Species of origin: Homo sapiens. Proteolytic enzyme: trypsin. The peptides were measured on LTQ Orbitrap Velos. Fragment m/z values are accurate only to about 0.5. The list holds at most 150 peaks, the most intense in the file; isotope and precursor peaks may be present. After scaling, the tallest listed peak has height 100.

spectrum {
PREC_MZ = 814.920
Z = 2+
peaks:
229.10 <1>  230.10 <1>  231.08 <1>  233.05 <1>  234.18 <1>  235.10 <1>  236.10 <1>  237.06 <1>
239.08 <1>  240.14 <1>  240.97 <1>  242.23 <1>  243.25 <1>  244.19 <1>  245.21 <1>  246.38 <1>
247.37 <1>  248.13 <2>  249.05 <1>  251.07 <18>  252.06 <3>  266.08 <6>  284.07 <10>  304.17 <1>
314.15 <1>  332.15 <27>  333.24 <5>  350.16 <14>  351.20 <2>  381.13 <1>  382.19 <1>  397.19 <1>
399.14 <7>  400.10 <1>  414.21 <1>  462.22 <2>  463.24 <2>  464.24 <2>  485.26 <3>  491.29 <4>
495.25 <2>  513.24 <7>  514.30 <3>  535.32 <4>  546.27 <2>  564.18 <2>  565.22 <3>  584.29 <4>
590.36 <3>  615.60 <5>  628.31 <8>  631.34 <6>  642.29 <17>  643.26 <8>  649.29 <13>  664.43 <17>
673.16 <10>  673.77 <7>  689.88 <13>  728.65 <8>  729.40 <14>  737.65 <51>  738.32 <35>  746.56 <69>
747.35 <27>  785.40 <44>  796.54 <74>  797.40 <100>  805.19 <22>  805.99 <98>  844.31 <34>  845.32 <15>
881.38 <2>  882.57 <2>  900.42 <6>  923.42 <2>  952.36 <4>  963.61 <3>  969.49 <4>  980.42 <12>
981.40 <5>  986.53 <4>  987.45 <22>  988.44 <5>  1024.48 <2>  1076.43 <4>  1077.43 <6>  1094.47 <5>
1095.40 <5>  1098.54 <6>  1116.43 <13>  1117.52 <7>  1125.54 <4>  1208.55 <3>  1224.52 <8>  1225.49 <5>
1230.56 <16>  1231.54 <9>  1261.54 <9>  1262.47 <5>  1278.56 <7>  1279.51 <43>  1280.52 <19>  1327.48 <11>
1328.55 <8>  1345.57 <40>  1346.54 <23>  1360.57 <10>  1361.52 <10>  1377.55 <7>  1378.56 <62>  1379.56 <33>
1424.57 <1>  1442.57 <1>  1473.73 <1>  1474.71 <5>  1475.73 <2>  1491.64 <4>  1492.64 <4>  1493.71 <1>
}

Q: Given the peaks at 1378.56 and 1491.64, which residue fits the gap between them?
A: Observed 113.08, residue mass 113.08, matched to leucine or isoleucine (L/I).

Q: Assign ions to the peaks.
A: 805.99 is prec-18(2+) | 746.56 is y12(2+) | 1378.56 is y11 | 785.40 is y6 | 1279.51 is y10 | 1345.57 is b11 | 738.32 is b12(2+) | 844.31 is b7 | 1379.56 is y11 iso1 | 332.15 is b3-18 | 1346.54 is b11 iso1 | 987.45 is y8 | 1280.52 is y10 iso1 | 251.07 is b2 | 642.29 is b5 | 1230.56 is b10 | 845.32 is b7 iso1 | 350.16 is b3 | 1116.43 is y9 | 649.29 is y5 | 689.88 is y11(2+) | 980.42 is b8 | 1360.57 is y11-18 | 284.07 is y2 | 1361.52 is y11-18 iso1 | 1231.54 is b10 iso1 | 1261.54 is y10-18 | 643.26 is b5 iso1 | 1117.52 is y9 iso1 | 399.14 is y3 | 513.24 is b4 | 1098.54 is y9-18 | 900.42 is y7 | 266.08 is y2-18 | 1077.43 is b9-17 | 988.44 is y8 iso1 | 981.40 is b8 iso1 | 1094.47 is b9 | 1076.43 is b9-18 | 969.49 is y8-18 | 1492.64 is y12 iso1 | 1491.64 is y12 | 535.32 is y4 | 485.26 is a4 | 514.30 is b4 iso1 | 351.20 is b3 iso1 | 495.25 is b4-18 | 400.10 is y3 iso1

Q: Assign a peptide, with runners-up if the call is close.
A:
  HLVYESDK[+8.0142]NK[+8.0142]DEK[+8.0142] [99%]

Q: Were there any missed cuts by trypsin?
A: It has none.

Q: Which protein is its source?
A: Reticulocalbin-1 (RCN1, Q15293), residues 287 to 299.